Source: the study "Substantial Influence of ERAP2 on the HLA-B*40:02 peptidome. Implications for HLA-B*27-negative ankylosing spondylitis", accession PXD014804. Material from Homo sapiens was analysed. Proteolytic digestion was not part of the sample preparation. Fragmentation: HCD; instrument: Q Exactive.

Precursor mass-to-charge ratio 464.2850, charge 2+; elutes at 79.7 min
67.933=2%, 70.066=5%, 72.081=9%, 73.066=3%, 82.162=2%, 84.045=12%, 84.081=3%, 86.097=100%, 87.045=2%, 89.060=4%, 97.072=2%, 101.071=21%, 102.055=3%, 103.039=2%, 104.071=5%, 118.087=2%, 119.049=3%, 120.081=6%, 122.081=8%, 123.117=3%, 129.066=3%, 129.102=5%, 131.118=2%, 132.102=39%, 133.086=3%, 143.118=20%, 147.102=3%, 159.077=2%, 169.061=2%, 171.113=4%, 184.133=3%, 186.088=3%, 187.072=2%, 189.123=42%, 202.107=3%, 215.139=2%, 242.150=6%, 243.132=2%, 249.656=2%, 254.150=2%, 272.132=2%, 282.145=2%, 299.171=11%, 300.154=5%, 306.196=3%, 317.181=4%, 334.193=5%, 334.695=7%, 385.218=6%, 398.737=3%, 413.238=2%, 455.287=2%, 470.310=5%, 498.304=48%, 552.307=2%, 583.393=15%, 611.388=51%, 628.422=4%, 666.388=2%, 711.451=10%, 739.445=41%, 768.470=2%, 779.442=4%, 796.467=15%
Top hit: RDILLQGL
Probability correct: 50%
Not ruled out: LRDLIQGL (prob. 45%)
Observed mass: 926.555 Da
Peak assignments for the first candidate: 132.10 y1, 189.12 y2, 317.18 y3, 272.13 b2, 385.22 b3, 498.30 b4, 249.66 b4^2, 611.39 b5, 306.20 b5^2, 739.45 b6, 796.47 b7, 398.74 b7^2, 171.11 y2-H2O, 299.17 y3-H2O, 300.15 y3-NH3, 413.24 y4-NH3, 779.44 b7-NH3, 470.31 a4, 583.39 a5, 711.45 a6, 768.47 a7, 186.09 int QG, 242.15 int LQ, 455.29 int DILL, 84.05 imm(Q-NH3), 86.10 imm(L/I), 101.07 imm(Q)